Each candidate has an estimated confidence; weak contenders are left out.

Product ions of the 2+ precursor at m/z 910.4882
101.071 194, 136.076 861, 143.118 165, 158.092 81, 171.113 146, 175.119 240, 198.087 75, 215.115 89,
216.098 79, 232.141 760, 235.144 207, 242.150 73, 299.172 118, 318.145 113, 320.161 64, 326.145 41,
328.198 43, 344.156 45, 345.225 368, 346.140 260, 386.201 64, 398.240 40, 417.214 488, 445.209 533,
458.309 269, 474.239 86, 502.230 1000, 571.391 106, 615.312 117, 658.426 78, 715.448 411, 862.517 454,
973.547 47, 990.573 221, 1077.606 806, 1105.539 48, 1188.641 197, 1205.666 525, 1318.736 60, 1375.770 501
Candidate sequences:
1) [Gln->pyro-Glu]-QAYVGLQSQFGSLLLGR (0.99)
Theoretical neutral mass: 1818.9628 Da
Precursor error: -0.5 ppm
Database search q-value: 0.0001
Source protein: Porin (H16_A3402, Q0K6A1)
Residues: 122-138
Neutral mass: 1818.962 Da
Residues the ladder does not order: Q1-Y3
Labelled peaks:
175.119 → y1
232.141 → y2
345.225 → y3
458.309 → y4
571.391 → y5
658.426 → y6
715.448 → y7
862.517 → y8
990.573 → y9
1077.606 → y10
1205.666 → y11
1375.770 → y13
346.140 → b3
445.209 → b4
502.230 → b5
615.312 → b6
1105.539 → b10
158.092 → y1-NH3
215.115 → y2-NH3
328.198 → y3-NH3
973.547 → y9-NH3
1188.641 → y11-NH3
318.145 → a3
417.214 → a4
143.118 → int GL-CO
171.113 → int GL
198.087 → int QS-H2O
216.098 → int QS
242.150 → int LQ
299.172 → int GLQ
320.161 → int YVG
326.145 → int QSQ-H2O
344.156 → int QSQ
386.201 → int GLQS
398.240 → int VGLQ
101.071 → Q immonium
136.076 → Y immonium

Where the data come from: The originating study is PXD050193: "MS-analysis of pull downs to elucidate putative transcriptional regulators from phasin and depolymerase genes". Source organism: Cupriavidus necator H16. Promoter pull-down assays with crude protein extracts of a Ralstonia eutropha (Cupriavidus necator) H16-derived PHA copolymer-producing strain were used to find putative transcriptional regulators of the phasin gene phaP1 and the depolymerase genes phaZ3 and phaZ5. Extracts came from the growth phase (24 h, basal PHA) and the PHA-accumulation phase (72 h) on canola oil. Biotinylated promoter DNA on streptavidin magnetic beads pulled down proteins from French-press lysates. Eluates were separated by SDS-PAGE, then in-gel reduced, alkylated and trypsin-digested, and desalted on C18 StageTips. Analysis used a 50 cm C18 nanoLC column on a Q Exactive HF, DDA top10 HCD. Peptides were generated by digestion with trypsin. MS/MS acquired on Q Exactive HF. Note that fragments of known charge are reported as if singly charged.